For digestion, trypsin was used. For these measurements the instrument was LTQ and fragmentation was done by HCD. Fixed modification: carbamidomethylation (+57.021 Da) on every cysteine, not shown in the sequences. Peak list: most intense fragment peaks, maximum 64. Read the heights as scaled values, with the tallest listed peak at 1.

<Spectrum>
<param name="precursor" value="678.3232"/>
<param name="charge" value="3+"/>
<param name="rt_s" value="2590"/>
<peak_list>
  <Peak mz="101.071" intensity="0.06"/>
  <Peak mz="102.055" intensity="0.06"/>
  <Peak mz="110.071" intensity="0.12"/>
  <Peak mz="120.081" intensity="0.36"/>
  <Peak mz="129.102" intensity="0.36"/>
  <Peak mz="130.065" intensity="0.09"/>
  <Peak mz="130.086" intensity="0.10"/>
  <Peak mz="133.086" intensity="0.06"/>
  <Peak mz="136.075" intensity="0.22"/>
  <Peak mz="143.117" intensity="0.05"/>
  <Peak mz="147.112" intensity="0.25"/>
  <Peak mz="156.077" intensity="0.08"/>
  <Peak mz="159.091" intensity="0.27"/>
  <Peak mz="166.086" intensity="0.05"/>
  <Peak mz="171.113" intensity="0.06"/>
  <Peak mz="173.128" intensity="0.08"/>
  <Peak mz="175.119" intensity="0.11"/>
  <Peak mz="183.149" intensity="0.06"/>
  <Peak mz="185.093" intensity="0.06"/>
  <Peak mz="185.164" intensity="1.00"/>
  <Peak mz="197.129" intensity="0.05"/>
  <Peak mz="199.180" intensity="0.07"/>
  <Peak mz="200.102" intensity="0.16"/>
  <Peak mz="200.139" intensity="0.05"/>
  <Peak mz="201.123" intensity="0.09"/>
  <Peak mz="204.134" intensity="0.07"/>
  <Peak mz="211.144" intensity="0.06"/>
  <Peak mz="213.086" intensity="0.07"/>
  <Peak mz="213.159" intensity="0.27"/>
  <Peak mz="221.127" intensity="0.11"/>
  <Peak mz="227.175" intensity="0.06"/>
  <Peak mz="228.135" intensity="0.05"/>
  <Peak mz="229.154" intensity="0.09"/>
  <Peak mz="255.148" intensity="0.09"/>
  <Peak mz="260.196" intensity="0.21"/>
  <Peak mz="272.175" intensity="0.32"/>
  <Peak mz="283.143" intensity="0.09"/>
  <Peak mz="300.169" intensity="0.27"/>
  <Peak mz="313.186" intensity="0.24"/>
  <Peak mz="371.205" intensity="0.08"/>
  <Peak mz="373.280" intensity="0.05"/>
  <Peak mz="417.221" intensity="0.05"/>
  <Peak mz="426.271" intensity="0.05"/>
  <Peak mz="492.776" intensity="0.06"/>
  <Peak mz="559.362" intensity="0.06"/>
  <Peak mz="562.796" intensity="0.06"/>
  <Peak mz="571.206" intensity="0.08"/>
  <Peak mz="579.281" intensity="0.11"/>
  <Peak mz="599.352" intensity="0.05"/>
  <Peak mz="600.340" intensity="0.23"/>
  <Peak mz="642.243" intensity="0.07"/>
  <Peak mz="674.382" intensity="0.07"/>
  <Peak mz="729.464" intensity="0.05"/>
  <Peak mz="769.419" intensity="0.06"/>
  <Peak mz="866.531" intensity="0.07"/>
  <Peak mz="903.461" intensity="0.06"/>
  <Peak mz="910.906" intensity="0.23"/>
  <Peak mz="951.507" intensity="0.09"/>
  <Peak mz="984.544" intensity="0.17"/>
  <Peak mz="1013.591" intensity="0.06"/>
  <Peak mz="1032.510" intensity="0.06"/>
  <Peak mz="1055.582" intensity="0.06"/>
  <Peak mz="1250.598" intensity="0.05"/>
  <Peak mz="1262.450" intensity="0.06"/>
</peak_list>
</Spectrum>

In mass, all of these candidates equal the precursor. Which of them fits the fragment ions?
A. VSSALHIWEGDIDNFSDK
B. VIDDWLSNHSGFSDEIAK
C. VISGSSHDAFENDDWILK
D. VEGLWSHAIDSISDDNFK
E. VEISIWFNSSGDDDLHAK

Candidate C. b and y ion matches: 1 for A, 3 for B, 10 for C, 1 for D and 1 for E.

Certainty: near certain
Interpreted peaks: 102.055 is immonium E, 110.071 is immonium H, 120.081 is immonium F, 129.102 is y1-H2O, 130.086 is y1-NH3, 147.112 is y1, 159.091 is immonium W, 185.164 is a2, 213.159 is b2, 260.196 is y2, 373.280 is y3, 559.362 is y4, 674.382 is y5, 903.461 is y7, 910.906 is y16 2+, 1032.510 is y8, 1250.598 is y10